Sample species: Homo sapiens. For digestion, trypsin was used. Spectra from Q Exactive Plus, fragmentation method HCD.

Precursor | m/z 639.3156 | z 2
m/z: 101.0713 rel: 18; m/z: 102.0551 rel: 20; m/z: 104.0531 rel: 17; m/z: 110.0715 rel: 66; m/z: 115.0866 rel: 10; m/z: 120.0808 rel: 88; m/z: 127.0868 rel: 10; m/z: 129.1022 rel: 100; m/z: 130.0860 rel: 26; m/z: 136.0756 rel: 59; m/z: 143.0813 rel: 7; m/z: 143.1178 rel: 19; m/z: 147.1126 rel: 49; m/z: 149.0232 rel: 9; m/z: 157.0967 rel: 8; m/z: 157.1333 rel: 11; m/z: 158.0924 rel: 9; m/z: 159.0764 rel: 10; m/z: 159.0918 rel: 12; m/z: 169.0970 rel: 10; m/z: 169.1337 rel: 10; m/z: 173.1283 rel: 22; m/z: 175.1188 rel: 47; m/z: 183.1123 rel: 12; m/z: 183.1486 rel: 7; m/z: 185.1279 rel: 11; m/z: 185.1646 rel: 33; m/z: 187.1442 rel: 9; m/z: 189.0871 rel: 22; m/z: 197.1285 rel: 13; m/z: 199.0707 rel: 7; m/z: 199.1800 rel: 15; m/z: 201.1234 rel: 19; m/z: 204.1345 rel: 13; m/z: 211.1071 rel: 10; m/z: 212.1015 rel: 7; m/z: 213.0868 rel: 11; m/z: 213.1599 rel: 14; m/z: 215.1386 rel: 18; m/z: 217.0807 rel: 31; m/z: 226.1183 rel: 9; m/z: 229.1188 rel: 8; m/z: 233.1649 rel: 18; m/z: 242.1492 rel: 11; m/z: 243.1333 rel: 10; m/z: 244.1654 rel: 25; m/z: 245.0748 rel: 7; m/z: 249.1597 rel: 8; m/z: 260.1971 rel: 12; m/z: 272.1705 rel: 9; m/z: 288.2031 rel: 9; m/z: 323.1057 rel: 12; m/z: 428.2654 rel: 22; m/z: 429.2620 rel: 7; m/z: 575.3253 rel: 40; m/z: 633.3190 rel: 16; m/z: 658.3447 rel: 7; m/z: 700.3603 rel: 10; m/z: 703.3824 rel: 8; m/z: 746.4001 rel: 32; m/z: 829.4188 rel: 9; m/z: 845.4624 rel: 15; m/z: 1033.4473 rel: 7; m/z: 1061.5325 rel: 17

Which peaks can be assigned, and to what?
102.0551 (immonium E); 158.0924 (y1-NH3); 175.1188 (y1); 189.0871 (a2); 199.0707 (b2-H2O); 217.0807 (b2); 633.3190 (y5); 746.4001 (y6); 845.4624 (y7); 1061.5325 (y9)

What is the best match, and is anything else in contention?
#1 SESEVLEEISR [99%]

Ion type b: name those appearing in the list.
b2.